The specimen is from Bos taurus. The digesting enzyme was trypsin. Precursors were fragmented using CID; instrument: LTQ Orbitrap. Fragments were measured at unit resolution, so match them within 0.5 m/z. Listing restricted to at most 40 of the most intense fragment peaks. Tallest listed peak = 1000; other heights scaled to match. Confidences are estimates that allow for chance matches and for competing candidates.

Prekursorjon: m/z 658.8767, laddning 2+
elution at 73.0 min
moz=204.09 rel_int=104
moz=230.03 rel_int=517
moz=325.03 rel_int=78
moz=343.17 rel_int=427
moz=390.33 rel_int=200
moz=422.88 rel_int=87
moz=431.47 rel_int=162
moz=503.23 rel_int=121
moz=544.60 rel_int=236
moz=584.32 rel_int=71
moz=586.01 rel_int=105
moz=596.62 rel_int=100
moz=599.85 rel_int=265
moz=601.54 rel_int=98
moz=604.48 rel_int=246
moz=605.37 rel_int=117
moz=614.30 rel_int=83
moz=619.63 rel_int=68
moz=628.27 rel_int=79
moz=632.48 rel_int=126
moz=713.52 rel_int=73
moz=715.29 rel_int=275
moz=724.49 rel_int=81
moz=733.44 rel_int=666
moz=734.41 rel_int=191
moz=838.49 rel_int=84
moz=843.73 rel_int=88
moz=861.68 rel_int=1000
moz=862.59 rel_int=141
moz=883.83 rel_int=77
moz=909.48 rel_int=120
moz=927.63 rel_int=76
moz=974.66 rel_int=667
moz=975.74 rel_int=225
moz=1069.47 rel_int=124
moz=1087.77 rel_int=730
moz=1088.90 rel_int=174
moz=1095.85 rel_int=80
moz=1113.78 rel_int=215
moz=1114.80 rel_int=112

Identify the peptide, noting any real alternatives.
#1 TQLLKETIGEGK, very strong

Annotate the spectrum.
y2 (204.09), y4 (390.33), y5 (503.23), y6 (604.48), y7 (733.44), y8 (861.68), y8 2+ (431.47), y9 (974.66), y10 (1087.77), y10 2+ (544.60), b2 (230.03), b3 (343.17), b5 (584.32), b6 (713.52), b8 (927.63), b10 (1113.78), b11 2+ (586.01), b10-H2O (1095.85), y6 isotope (605.37), y7 isotope (734.41), y8 isotope (862.59), y9 isotope (975.74), y10 isotope (1088.90), b10 isotope (1114.80)

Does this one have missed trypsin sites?
1, located after K5.